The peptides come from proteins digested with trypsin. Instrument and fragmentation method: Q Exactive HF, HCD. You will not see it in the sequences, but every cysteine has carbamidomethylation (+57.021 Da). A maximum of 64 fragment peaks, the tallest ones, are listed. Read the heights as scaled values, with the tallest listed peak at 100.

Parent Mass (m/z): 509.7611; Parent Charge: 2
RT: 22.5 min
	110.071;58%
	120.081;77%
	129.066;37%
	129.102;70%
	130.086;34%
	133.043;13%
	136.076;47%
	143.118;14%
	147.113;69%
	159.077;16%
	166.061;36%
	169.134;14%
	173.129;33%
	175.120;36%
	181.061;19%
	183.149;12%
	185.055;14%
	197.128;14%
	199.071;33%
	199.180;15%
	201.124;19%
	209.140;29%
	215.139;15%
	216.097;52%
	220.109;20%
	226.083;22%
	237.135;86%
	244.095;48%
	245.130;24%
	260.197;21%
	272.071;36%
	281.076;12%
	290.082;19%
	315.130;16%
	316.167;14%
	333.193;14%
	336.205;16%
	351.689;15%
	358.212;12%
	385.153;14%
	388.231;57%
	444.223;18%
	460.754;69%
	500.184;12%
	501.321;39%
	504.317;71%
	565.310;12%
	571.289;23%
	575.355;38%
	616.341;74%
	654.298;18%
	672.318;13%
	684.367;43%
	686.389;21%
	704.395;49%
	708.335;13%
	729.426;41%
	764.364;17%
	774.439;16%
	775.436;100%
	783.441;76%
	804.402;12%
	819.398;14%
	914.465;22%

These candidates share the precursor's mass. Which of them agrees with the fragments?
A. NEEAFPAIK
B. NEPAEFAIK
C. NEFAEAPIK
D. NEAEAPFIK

Option D. Match counts for b and y ions: 5 for A, 4 for B, 4 for C and 8 for D.

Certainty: 0.90
Peak annotations: 147.113 [y(1)]; 260.197 [y(2)]; 504.317 [y(4)]; 575.355 [y(5)]; 704.395 [y(6)]; 775.436 [y(7)]; 244.095 [b(2)]; 315.130 [b(3)]; 129.102 [y(1)-H2O]; 130.086 [y(1)-NH3]; 686.389 [y(6)-H2O]; 226.083 [b(2)-H2O]; 216.097 [a(2)]; 316.167 [int. APF]; 358.212 [int. PFI]; 120.081 [imm F]
Probable co-eluting peptide: VHVIFNYK, charge 2, m/z 510.29; its peaks: 237.135 [b(2)]; 336.205 [b(3)]; 571.289 [y(4)]; 684.367 [y(5)]; 783.441 [y(6)]